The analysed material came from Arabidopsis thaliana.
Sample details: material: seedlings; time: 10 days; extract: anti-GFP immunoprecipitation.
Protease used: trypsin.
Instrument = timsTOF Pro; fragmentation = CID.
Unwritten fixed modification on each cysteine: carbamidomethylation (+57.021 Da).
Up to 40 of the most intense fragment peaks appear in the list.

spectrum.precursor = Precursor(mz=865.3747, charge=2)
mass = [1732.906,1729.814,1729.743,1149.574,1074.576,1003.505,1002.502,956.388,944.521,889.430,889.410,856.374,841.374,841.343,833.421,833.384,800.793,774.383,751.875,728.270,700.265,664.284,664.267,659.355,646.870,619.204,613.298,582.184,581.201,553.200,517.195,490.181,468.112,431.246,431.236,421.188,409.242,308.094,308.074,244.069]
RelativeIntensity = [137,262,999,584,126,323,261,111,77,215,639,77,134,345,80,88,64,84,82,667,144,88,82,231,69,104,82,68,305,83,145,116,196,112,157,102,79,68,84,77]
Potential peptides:
  M[+15.9949]CCLFIN[+0.9840]DLDAGAGR | 99%
Modified residues: oxidation on M1 and deamidation on N7; Molecular formula: C70H112N20O25S3; Bond coverage: 8 of 14; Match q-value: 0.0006; Residues the ladder does not order: M1-C2, L9-D10, A11-R15
Explained peaks: 308.074 is b2, 431.236 is y5, 468.112 is b3, 517.195 is b4-CH4SO, 553.200 is a4, 581.201 is b4, 659.355 is y7, 664.267 is b5-CH4SO, 700.265 is a5, 728.270 is b5, 774.383 is y8, 833.384 is prec-CH4SO^2, 841.343 is b6, 856.374 is prec-H2O^2, 889.410 is y9, 956.388 is b7, 1002.502 is y10, 1003.505 is y10 iso1, 1149.574 is y11